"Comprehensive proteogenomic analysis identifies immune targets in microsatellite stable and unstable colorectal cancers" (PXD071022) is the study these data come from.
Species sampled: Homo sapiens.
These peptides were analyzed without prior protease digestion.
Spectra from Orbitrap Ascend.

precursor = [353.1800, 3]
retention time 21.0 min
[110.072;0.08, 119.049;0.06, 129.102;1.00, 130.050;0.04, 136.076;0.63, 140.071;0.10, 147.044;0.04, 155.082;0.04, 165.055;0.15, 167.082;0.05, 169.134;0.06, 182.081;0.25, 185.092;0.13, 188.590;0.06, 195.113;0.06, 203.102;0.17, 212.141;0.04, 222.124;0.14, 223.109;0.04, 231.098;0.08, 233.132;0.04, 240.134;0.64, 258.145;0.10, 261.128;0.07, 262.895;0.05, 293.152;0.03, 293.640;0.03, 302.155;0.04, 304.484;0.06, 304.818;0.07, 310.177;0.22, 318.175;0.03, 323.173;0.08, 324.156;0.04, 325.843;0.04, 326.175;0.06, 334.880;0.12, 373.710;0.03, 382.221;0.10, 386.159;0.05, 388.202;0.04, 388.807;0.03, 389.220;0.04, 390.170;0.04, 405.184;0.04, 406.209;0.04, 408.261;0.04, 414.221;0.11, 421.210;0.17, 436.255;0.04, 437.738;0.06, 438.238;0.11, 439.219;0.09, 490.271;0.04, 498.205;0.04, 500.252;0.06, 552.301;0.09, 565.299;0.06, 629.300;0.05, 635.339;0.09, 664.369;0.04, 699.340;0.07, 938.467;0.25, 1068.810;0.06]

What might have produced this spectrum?
- TEKM(+15.99)IEKY - 0.99

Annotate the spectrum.
136.076,immonium Y
938.467,y7-H2O
182.081,y1
310.177,y2
421.210,y3-H2O
203.102,a2
414.221,y6²⁺
382.221,y6-CH4SO²⁺
552.301,y4
635.339,y5-CH4SO
439.219,y3
231.098,b2
699.340,y5
405.184,EKM(+15.99) internal
390.170,M(+15.99)IE internal
389.220,KM(+15.99)I internal
293.152,y2-NH3

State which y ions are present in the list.
y1, y2, y3, y4, y5 and y6.

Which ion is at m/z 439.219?
m/z 439.219 corresponds to y3, i.e. the last 3 residues (EKY), charge 1+.

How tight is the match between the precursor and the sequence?
The theoretical value, m/z 353.1793, yields a relative error of +1.9 ppm.